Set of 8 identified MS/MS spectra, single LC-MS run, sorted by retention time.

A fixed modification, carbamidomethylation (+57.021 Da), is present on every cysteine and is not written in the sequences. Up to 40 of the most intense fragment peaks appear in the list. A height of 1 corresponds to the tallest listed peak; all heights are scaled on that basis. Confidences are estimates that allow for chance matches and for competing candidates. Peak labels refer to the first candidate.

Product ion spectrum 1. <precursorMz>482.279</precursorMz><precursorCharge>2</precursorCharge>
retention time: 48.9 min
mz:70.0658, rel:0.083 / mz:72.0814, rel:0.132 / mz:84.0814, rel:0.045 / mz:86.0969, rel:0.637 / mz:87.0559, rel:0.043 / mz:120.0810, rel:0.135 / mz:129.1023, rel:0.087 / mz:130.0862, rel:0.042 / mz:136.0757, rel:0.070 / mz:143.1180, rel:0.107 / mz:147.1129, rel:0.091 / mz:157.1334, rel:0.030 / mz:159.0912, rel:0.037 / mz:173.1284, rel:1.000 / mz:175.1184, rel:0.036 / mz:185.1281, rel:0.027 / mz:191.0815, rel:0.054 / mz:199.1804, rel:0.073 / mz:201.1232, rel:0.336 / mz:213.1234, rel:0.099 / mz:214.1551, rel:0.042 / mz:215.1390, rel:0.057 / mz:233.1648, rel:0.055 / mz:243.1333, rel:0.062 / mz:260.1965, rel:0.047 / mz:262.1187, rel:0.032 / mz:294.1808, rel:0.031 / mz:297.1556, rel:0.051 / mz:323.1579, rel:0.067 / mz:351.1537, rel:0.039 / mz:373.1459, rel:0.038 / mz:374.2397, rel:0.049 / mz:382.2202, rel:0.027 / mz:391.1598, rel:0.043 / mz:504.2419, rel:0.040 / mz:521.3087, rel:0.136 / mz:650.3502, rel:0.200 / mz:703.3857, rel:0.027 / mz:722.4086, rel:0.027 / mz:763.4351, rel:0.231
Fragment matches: 84.0814 is Imm-K-NH3, 86.0969 is Imm-L/I, 87.0559 is Imm-N, 120.0810 is Imm-F, 129.1023 is y1-H2O+, 130.0862 is y1-NH3+, 147.1129 is y1+, 173.1284 is a2+, 201.1232 is b2+, 215.1390 is IE-CO internal, 243.1333 is IE internal, 260.1965 is y2+, 262.1187 is FN internal, 374.2397 is y3+, 382.2202 is y6++, 391.1598 is EFN internal, 504.2419 is IEFN internal, 521.3087 is y4+, 650.3502 is y5+, 763.4351 is y6+
Ranking:
1) SLIEFNLK [high]

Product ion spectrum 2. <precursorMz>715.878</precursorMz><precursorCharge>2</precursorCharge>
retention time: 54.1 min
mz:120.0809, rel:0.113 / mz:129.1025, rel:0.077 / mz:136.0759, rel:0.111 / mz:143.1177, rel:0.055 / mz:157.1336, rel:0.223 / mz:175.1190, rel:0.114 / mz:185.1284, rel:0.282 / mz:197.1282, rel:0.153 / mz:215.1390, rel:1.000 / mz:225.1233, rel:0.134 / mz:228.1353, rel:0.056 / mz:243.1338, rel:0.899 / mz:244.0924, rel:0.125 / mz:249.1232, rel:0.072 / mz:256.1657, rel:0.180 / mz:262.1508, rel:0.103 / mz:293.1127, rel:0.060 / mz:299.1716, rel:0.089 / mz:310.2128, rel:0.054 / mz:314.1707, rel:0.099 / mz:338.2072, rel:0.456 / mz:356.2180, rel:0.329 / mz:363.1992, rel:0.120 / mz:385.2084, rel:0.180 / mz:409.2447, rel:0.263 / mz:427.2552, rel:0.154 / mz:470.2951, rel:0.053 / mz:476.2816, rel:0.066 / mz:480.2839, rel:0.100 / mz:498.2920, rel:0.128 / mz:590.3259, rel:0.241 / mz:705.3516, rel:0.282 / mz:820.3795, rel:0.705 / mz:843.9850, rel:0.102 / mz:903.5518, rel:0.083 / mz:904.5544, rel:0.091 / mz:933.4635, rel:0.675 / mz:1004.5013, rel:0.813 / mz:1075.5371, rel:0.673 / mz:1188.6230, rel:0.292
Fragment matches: 157.1336 is LA-CO internal, 175.1190 is y1+, 185.1284 is LA internal, 215.1390 is a2+, 225.1233 is b2-H2O+, 228.1353 is NL internal, 243.1338 is b2+, 256.1657 is LAA internal, 262.1508 is y2+, 338.2072 is b3-H2O+, 356.2180 is b3+, 363.1992 is y3+, 409.2447 is b4-H2O+, 427.2552 is b4+, 470.2951 is a5+, 476.2816 is y4+, 480.2839 is b5-H2O+, 498.2920 is b5+, 590.3259 is y5+, 705.3516 is y6+, 820.3795 is y7+, 933.4635 is y8+, 1004.5013 is y9+, 1075.5371 is y10+, 1188.6230 is y11+
Ranking:
1) EILAALDDNLTSR [high]

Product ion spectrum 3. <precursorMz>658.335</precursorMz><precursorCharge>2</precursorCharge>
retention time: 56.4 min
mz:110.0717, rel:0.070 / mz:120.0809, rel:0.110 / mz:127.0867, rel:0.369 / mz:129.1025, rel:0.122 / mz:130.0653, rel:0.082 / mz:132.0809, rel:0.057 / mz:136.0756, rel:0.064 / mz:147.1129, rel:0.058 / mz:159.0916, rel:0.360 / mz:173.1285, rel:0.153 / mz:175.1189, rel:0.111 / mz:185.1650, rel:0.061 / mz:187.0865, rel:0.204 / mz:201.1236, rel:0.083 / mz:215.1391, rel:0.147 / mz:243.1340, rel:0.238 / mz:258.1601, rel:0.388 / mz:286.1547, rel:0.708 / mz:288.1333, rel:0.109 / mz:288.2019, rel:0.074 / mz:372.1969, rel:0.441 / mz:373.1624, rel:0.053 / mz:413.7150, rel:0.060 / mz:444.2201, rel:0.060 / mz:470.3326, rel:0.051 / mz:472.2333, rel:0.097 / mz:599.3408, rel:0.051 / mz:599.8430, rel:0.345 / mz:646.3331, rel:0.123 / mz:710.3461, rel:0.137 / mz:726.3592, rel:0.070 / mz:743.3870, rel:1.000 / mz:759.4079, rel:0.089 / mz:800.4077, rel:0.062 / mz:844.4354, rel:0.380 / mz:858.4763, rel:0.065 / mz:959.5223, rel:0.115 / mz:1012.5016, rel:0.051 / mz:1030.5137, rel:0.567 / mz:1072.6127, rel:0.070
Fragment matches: 159.0916 is Imm-W, 175.1189 is y1+, 258.1601 is a2+, 286.1547 is b2+, 288.1333 is WT internal, 288.2019 is y2+, 372.1969 is y6++, 413.7150 is y7-H2O++, 472.2333 is b3+, 646.3331 is y5+, 726.3592 is y6-NH3+, 743.3870 is y6+, 844.4354 is y7+, 1012.5016 is y8-H2O+, 1030.5137 is y8+
Ranking:
1) VWWTPPTCLR [high]

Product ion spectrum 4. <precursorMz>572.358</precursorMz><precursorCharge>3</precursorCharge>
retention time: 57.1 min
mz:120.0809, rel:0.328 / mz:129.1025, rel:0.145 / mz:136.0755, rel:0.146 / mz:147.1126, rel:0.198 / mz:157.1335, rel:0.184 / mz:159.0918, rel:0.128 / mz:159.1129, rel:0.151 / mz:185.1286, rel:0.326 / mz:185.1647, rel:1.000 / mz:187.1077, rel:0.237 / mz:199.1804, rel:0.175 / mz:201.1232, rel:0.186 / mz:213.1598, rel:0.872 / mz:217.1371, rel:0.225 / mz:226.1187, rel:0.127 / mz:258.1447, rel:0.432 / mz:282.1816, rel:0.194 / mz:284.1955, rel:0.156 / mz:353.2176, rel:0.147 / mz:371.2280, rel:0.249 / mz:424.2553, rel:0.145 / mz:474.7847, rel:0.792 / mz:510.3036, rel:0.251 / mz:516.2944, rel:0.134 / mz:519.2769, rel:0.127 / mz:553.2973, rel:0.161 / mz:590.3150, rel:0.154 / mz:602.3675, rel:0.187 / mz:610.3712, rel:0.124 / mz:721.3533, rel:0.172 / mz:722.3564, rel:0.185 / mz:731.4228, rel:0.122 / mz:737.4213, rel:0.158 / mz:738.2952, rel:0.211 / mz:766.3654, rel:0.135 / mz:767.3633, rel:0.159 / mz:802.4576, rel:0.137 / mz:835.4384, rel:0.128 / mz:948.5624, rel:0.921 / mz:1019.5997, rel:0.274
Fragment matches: 129.1025 is y1-H2O+, 147.1126 is y1+, 157.1335 is AL-CO internal, 159.1129 is SV-CO internal, 185.1286 is AL internal, 185.1647 is a2+, 187.1077 is SV internal, 201.1232 is y2-NH3+, 213.1598 is b2+, 226.1187 is PQ internal, 258.1447 is SVA internal, 282.1816 is LAP internal, 284.1955 is VAL internal, 353.2176 is ALAP internal, 371.2280 is ISVA internal, 474.7847 is y9++, 510.3036 is y10++, 602.3675 is y12++, 610.3712 is y6+, 948.5624 is y9+, 1019.5997 is y10+
Ranking:
1) VLISVALAPQLHIAAAK [fairly high]
Probably mixed in: GHQGPAAFLIMASGLDK (3+), giving 519.2769 is y5+, 590.3150 is y6+, 721.3533 is y7+, 766.3654 is b8+

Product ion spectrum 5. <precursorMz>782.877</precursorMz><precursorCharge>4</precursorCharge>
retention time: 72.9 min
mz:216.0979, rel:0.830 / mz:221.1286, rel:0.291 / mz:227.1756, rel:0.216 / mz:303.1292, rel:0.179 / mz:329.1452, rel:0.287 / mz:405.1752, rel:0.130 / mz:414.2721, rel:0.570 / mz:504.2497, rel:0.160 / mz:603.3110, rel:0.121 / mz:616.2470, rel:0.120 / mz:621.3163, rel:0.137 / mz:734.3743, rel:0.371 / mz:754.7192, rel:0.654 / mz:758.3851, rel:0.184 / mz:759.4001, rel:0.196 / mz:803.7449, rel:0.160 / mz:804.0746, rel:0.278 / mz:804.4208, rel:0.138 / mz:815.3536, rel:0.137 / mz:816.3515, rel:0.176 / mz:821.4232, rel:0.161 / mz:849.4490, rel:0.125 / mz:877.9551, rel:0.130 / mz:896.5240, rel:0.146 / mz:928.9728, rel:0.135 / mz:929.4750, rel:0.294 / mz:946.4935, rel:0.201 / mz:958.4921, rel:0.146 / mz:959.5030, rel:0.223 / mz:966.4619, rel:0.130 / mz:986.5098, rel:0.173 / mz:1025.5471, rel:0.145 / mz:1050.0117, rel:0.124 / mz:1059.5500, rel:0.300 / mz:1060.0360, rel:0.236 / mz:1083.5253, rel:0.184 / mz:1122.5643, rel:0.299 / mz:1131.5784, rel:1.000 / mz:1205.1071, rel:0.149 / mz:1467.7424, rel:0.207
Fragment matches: 216.0979 is b2+, 303.1292 is b3+, 414.2721 is y4+, 621.3163 is PAAMHI internal, 754.7192 is y21+++, 803.7449 is y22+++, 804.0746 is y22+++ isotope, 821.4232 is y15++, 877.9551 is y16++, 946.4935 is y17++, 1025.5471 is y9+, 1122.5643 is y21-H2O++, 1131.5784 is y21++, 1205.1071 is y22++
Ranking:
1) SQSSNDTFPAAMHIATAMEIEHTLMPGLK [fairly high]

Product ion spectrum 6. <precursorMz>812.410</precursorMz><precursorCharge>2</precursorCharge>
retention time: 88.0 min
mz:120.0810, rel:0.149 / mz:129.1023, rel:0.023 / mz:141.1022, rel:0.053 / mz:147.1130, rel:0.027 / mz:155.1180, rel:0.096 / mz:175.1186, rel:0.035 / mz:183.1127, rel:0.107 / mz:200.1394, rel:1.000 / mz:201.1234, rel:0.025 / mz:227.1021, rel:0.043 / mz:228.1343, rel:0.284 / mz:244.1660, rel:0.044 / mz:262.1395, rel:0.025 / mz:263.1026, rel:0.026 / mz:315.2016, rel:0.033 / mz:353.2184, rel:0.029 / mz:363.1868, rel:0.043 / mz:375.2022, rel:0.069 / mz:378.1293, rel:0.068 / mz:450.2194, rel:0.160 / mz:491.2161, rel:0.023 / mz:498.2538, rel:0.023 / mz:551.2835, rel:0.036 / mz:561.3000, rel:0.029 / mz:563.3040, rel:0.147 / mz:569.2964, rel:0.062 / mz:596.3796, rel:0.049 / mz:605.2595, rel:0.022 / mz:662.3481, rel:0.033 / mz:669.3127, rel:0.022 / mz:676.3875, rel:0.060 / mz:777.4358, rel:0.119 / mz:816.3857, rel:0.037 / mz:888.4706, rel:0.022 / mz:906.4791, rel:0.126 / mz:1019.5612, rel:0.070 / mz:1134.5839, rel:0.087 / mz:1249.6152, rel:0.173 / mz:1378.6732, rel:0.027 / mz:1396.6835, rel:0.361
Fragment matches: 120.0810 is Imm-F, 129.1023 is y1-H2O+, 147.1130 is y1+, 183.1127 is LS-H2O internal, 200.1394 is a2+, 201.1234 is LS internal, 228.1343 is b2+, 262.1395 is y2+, 263.1026 is FD internal, 363.1868 is y3+, 375.2022 is b3+, 378.1293 is FDD internal, 450.2194 is y4+, 491.2161 is IFDD internal, 563.3040 is y5+, 605.2595 is b5+, 676.3875 is y6+, 777.4358 is y7+, 888.4706 is y8-H2O+, 906.4791 is y8+, 1019.5612 is y9+, 1134.5839 is y10+, 1249.6152 is y11+, 1378.6732 is y12-H2O+, 1396.6835 is y12+
Ranking:
1) NIFDDLETILSTDK [high]

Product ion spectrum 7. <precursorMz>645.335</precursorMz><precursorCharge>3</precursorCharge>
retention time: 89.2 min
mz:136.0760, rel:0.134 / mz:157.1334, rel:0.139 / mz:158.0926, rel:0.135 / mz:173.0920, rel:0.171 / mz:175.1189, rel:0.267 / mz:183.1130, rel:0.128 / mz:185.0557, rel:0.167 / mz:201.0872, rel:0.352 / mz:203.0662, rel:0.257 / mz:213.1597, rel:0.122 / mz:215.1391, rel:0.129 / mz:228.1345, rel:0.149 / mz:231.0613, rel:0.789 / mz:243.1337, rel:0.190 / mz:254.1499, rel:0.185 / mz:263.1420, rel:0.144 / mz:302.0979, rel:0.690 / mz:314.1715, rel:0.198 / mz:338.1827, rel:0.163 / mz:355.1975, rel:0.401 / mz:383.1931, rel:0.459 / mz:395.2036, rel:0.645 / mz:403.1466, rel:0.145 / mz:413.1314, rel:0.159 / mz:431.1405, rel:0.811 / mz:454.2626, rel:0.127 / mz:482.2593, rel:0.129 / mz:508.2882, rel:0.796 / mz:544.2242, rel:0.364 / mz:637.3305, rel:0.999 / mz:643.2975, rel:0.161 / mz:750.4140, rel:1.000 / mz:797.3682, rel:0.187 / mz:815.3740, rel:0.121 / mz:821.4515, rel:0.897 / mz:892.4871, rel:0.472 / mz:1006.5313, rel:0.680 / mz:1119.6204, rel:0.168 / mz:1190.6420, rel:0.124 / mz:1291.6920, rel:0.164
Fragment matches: 136.0760 is Imm-Y, 158.0926 is y1-NH3+, 173.0920 is TA internal, 175.1189 is y1+, 201.0872 is AE internal, 203.0662 is a2+, 213.1597 is IV internal, 215.1391 is EI-CO internal, 228.1345 is LN internal, 231.0613 is b2+, 243.1337 is EI internal, 302.0979 is b3+, 314.1715 is AEI internal, 338.1827 is y2+, 395.2036 is y3+, 403.1466 is a4+, 413.1314 is b4-H2O+, 431.1405 is b4+, 508.2882 is y4+, 544.2242 is b5+, 637.3305 is y5+, 643.2975 is b6+, 750.4140 is y6+, 797.3682 is b8-H2O+, 815.3740 is b8+, 821.4515 is y7+, 892.4871 is y8+, 1006.5313 is y9+, 1119.6204 is y10+, 1190.6420 is y11+, 1291.6920 is y12+
Ranking:
1) DDAEIVTALNAALELGYR [high]

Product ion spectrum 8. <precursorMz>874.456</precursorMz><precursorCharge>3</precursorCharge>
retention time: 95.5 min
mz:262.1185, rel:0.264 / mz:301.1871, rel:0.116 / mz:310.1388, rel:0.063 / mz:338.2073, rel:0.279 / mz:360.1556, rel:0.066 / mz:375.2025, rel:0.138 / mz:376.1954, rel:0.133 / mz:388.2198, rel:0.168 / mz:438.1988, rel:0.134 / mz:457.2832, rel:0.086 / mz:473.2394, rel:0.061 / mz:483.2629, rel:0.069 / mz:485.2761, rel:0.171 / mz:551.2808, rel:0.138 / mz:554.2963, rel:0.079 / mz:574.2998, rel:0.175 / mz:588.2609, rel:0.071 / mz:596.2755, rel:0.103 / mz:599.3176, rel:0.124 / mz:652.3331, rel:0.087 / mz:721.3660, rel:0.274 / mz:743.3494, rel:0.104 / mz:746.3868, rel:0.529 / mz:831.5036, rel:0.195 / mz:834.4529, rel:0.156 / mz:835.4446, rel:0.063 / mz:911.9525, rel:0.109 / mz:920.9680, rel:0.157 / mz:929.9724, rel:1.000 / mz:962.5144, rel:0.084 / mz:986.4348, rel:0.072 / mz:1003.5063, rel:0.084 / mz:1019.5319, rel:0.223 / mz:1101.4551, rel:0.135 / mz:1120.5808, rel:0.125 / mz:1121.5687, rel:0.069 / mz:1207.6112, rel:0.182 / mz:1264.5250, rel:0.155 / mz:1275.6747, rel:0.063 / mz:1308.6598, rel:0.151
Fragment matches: 262.1185 is FN internal, 301.1871 is y3+, 310.1388 is PPD internal, 338.2073 is b3-NH3+, 375.2025 is LFN internal, 388.2198 is y4+, 438.1988 is PPDQ internal, 485.2761 is b4-NH3+, 551.2808 is PPDQL internal, 574.2998 is y5+, 599.3176 is b5-NH3+, 652.3331 is PPDQLT internal, 721.3660 is y6+, 746.3868 is b6-NH3+, 834.4529 is y7+, 920.9680 is y17-H2O++, 929.9724 is y17++, 962.5144 is y8+, 1003.5063 is y18++, 1019.5319 is y9+, 1120.5808 is y10+, 1207.6112 is y11+, 1308.6598 is y12+
Ranking:
1) QLLFNFPPDQLTSTGQLFWSGPK [high]

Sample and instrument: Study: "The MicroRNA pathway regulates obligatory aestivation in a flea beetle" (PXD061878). Sample organism: Psylliodes chrysocephalus. Sample details: material: whole body, adult females (pool of 4). For digestion, trypsin was used. Spectra from Q Exactive, fragmentation method HCD.